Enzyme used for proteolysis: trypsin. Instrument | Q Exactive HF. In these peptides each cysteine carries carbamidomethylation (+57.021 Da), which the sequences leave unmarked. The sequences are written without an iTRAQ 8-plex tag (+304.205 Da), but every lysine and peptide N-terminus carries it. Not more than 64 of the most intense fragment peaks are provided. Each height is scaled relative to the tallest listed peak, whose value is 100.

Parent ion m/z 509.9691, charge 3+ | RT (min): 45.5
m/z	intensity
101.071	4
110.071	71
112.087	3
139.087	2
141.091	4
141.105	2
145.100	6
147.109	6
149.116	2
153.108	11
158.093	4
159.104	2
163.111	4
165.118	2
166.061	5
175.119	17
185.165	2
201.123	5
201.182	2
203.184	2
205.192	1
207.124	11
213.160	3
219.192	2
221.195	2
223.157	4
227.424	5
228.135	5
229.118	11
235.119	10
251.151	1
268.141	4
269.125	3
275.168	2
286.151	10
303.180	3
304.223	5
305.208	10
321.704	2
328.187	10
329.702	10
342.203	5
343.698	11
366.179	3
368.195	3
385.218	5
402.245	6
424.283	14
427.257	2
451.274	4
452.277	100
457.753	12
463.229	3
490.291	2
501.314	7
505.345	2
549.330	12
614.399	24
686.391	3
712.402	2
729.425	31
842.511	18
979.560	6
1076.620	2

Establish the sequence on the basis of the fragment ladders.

Neutral precursor mass: 1526.885 Da, from m/z 509.9691 at charge 3+.

y ladder, starting at 19.018 for water plus a proton, read from the C-terminus:
y1 175.119: +156.101 = R
y2 303.180: +128.061 = Q
y3 402.245: +99.065 = V
y4 501.314: +99.069 = V
y5 614.399: +113.085 = L/I
y6 729.425: +115.026 = D
y7 842.511: +113.086 = L/I
y8 979.560: +137.049 = H
y9 1076.620: +97.060 = P
The last y ion falls 451.27 short of MH+, which corresponds to F with the terminal +304.21

The b ions, taken from the N-terminus, build up from a proton (1.007):
b1 452.277: +451.270 = F with the terminal +304.21
b2 549.330: +97.053 = P
b3 686.391: +137.061 = H

The peptide FPHIDLVVQR is the match, with a theoretical mass of 1526.888 Da. The ladders do not distinguish L from I.

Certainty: high
What each peak is: {"y_1 +R": 175.119, "y_2 +Q": 303.180, "y_3 +V": 402.245, "y_4 +V": 501.314, "y_5 +L": 614.399, "y_6 +D": 729.425, "y_7 +I": 842.511, "y_8 +H": 979.560, "y_8(2+)": 490.291, "y_9 +P": 1076.620, "b_1 +F": 452.277, "b_2 +P": 549.330, "b_3 +H": 686.391, "b_3(2+)": 343.698, "b_5(2+) +ID": 457.753, "y_1-NH3": 158.093, "y_2-NH3": 286.151, "y_3-NH3": 385.218, "y_6-NH3": 712.402, "a_1": 424.283, "int(LV-CO)": 185.165, "int(ID-CO)": 201.123, "int(PH-CO)": 207.124, "int(LV)": 213.160, "int(HI-CO)": 223.157, "int(VQ)": 228.135, "int(ID)": 229.118, "int(PH)": 235.119, "int(HI)": 251.151, "int(DLV)": 328.187, "int(IDL)": 342.203, "int(HID)": 366.179, "int(DLVV)": 427.257, "int(PHID)": 463.229, "immonium Q": 101.071, "immonium H": 110.071, "immonium R-NH3": 112.087}